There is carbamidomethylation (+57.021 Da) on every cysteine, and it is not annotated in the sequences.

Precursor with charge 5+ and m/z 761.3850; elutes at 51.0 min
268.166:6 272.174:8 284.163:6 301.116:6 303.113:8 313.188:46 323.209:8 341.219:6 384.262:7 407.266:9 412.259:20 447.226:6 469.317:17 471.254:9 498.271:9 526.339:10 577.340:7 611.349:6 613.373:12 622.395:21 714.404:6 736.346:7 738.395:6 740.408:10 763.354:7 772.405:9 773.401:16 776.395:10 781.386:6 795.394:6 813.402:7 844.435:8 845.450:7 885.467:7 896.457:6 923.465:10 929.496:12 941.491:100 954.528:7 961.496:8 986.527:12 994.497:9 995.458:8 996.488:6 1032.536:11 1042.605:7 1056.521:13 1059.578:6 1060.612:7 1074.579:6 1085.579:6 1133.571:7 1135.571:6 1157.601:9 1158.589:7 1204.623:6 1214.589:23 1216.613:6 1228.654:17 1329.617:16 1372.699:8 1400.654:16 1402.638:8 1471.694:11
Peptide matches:
1. AQLVPLPVSTYVEFAVVATDCAAADGTDPACSGPPKK | strong, 90%
Elemental formula: C167H264N42O55S2 | Explained intensity: 57% | Bonds covered: 14 of 36 | Protein's organism: Cavia porcellus | Order not fixed by the main ion series: A1-L3, P5-L6, P7-A22, G26-T27, P34-K37
Peak assignments:
268.166 6 unknown
272.174 8 unknown
284.163 6 int(PVS)
301.116 6 unknown
303.113 8 int(CAA)
313.188 46 b3
323.209 8 int(PPK)
341.219 6 int(QLV)
384.262 7 a4
407.266 9 int(VPLP)
412.259 20 b4
447.226 6 int(VEFA)
469.317 17 y4
471.254 9 y9 2+
498.271 9 unknown
526.339 10 y5
577.340 7 unknown
611.349 6 unknown
613.373 12 y6
622.395 21 b6
714.404 6 unknown
736.346 7 y15 2+
738.395 6 unknown
740.408 10 unknown
763.354 7 y16-NH3 2+
772.405 9 unknown
773.401 16 y7
776.395 10 unknown
781.386 6 unknown
795.394 6 unknown
813.402 7 unknown
844.435 8 y8
845.450 7 unknown
885.467 7 unknown
896.457 6 unknown
923.465 10 unknown
929.496 12 unknown
941.491 100 y9
954.528 7 unknown
961.496 8 unknown
986.527 12 unknown
994.497 9 unknown
995.458 8 unknown
996.488 6 unknown
1032.536 11 unknown
1042.605 7 unknown
1056.521 13 y10
1059.578 6 unknown
1060.612 7 unknown
1074.579 6 unknown
1085.579 6 unknown
1133.571 7 unknown
1135.571 6 unknown
1157.601 9 unknown
1158.589 7 unknown
1204.623 6 unknown
1214.589 23 y12
1216.613 6 unknown
1228.654 17 unknown
1329.617 16 y13
1372.699 8 unknown
1400.654 16 y14
1402.638 8 unknown
1471.694 11 y15

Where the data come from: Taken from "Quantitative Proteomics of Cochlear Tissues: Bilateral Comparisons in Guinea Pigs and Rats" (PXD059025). Species listed for the study: Rattus norvegicus and Cavia porcellus. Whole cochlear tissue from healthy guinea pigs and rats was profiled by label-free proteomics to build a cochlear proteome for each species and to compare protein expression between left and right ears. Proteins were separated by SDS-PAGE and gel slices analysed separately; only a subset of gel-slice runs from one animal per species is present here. Recorded for this sample: run type: fraction series; material: cochlea (whole tissue); health: healthy; extract: SDS-PAGE in-gel trypsin digest; fraction: gel slice 4. Digestion protease: trypsin. Run on Q Exactive, fragmented with HCD.